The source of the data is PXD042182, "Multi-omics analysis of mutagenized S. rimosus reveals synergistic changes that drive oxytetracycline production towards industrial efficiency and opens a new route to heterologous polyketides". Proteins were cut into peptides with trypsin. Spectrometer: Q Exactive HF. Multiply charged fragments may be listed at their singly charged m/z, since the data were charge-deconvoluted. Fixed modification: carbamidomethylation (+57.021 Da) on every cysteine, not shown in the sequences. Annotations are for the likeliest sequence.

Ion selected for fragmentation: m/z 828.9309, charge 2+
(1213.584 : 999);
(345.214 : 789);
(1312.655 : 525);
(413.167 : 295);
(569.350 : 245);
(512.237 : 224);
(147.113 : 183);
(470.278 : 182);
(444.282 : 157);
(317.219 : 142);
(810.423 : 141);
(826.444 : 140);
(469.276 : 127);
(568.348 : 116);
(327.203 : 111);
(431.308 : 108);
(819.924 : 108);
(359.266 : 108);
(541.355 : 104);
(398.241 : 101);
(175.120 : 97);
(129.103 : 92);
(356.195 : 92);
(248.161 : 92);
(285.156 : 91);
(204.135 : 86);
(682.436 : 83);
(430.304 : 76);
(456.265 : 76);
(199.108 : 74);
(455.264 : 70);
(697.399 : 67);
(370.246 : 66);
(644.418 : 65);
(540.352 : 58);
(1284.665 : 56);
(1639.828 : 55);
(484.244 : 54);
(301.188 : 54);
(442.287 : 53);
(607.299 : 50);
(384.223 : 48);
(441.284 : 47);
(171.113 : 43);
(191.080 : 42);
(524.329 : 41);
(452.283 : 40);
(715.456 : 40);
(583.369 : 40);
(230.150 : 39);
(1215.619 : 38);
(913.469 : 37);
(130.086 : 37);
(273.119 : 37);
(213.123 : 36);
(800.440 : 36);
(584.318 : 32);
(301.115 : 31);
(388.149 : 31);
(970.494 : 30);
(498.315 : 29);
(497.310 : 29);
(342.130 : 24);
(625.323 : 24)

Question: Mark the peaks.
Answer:
  1213.584 b12
  345.214 y3
  1312.655 b13
  147.113 y1
  444.282 y4
  826.444 b8
  327.203 y3-H2O
  819.924 p-H2O(2+)
  129.103 y1-H2O
  248.161 y2
  199.108 internal-PT
  697.399 b7
  1284.665 a13
  607.299 b12(2+)
  171.113 internal-PT-CO
  230.150 y2-H2O
  1215.619 y12
  913.469 b9
  130.086 y1-NH3
  273.119 internal-SGQ
  584.318 b6
  301.115 internal-GQD
  388.149 internal-SGQD
  970.494 b10

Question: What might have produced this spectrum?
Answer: GRVEAALESGQDVPTK, 99%

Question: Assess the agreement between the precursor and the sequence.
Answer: Theoretical m/z 828.9312; mass error -0.4 ppm.

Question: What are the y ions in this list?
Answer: y1, y2, y3, y4 and y12.

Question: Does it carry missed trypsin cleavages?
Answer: Total missed: 1 (after R2).

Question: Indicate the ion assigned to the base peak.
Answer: m/z 1213.584 corresponds to b12, i.e. the first 12 residues (GRVEAALESGQD), charge 1+.